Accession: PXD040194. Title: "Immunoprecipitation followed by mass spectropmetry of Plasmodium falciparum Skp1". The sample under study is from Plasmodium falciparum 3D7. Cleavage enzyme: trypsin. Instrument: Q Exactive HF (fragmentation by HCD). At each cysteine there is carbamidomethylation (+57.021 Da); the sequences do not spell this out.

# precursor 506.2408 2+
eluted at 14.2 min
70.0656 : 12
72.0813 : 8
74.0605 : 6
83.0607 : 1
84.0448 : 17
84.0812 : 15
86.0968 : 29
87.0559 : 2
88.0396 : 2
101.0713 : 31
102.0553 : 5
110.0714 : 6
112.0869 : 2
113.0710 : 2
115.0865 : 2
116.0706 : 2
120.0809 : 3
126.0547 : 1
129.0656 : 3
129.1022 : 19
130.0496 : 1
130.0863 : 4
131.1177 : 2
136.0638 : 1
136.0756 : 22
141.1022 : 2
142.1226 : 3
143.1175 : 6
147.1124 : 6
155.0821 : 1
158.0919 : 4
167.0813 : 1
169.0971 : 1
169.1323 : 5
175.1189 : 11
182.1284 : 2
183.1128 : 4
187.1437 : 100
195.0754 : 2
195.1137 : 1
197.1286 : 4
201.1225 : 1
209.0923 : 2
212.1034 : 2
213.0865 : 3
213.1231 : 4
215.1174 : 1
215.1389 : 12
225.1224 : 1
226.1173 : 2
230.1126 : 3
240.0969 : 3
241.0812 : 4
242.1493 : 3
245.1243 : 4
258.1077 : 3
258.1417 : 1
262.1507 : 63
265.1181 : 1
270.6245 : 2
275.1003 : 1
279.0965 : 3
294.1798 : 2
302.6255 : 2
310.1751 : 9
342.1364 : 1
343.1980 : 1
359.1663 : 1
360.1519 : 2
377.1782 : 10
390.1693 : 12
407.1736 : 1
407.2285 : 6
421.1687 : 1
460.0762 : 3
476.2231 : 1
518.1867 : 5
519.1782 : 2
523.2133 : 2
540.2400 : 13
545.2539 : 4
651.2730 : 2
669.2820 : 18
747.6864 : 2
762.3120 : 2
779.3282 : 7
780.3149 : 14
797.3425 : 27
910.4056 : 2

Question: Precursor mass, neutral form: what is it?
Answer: That works out to 1010.467 Da: (m/z − 1.00728) × 2.

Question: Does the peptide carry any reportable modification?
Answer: Negative.

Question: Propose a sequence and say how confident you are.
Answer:
1. TLQEYDSR (0.99)

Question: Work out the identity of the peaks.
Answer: {"175.1189": "y1", "262.1507": "y2", "377.1782": "y3", "540.2400": "y4", "270.6245": "y4(2+)", "669.2820": "y5", "797.3425": "y6", "215.1389": "b2", "343.1980": "b3", "158.0919": "y1-NH3", "245.1243": "y2-NH3", "359.1663": "y3-H2O", "360.1519": "y3-NH3", "523.2133": "y4-NH3", "651.2730": "y5-H2O", "779.3282": "y6-H2O", "780.3149": "y6-NH3", "390.1693": "y6-H2O(2+)", "197.1286": "b2-H2O", "74.0605": "a1", "187.1437": "a2", "230.1126": "internal-QE-CO", "240.0969": "internal-QE-H2O", "242.1493": "internal-LQ", "258.1077": "internal-QE", "279.0965": "internal-YD", "421.1687": "internal-QEY", "84.0448": "imm E-H2O", "86.0968": "imm L/I", "88.0396": "imm D", "101.0713": "imm Q", "102.0553": "imm E", "112.0869": "imm R-NH3", "136.0756": "imm Y"}

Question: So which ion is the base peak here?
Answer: m/z 187.1437, ion a2, the first 2 residues (TL), charge 1+, minus CO.

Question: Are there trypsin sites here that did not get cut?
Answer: The peptide contains none.

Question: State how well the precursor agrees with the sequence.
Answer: Using the theoretical m/z of 506.2407, one obtains an error of +0.2 ppm.